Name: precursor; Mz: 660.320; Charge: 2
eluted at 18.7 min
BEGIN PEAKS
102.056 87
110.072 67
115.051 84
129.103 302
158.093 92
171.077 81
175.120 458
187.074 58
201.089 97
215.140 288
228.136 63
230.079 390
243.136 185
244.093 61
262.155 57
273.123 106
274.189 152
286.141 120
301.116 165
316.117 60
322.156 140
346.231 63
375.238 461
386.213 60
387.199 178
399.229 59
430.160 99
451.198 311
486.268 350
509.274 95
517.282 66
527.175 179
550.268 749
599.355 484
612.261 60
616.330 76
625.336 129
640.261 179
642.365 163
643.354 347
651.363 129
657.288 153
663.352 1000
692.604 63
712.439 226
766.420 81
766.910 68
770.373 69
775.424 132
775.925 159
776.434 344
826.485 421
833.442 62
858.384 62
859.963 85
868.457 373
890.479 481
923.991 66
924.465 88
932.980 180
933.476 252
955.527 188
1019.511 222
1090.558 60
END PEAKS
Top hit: GGDAENLIVEM[Oxidation]R
Estimated confidence: 0.99
Not ruled out: none in contention
Molecular formula: C53H90N16O21S
Calculated monoisotopic mass: 1318.6187 Da
Protein's organism: Acididesulfobacillus acetoxydans
Neutral mass: 1318.625 Da
Order not fixed by the main ion series: none
Annotation: [(663.352, "y(5)"), (550.268, "y(4)"), (599.355, "y(5)-CH4SO"), (890.479, "y(7)"), (175.120, "y(1)"), (826.485, "y(7)-CH4SO"), (230.079, "b(3)"), (486.268, "y(4)-CH4SO"), (776.434, "y(6)"), (451.198, "y(3)"), (712.439, "y(6)-CH4SO"), (955.527, "y(8)-CH4SO"), (640.261, "b(7)-NH3"), (527.175, "b(6)-NH3"), (387.199, "y(3)-CH4SO"), (301.116, "b(4)"), (657.288, "b(7)"), (322.156, "y(2)"), (273.123, "a(4)"), (430.160, "b(5)"), (201.089, "internal-AE"), (158.093, "y(1)-NH3"), (102.056, "E immonium"), (115.051, "b(2)"), (770.373, "b(8)"), (228.136, "internal-NL"), (244.093, "internal-EN"), (1090.558, "y(9)"), (316.117, "internal-DAE"), (187.074, "internal-DA")]

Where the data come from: Material from Acididesulfobacillus acetoxydans was analysed. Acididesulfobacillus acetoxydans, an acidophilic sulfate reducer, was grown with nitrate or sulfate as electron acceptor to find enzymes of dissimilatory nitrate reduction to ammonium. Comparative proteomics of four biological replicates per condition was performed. Sample conditions: strain: DSM 29876; material: cells; medium: anoxic basal medium with glycerol and yeast extract; time: mid-exponential phase; treatment: sulfate as electron acceptor (20 mM sulfate). Proteolysis was carried out with trypsin. MS instrument: Orbitrap Exploris 480 | fragmentation: HCD.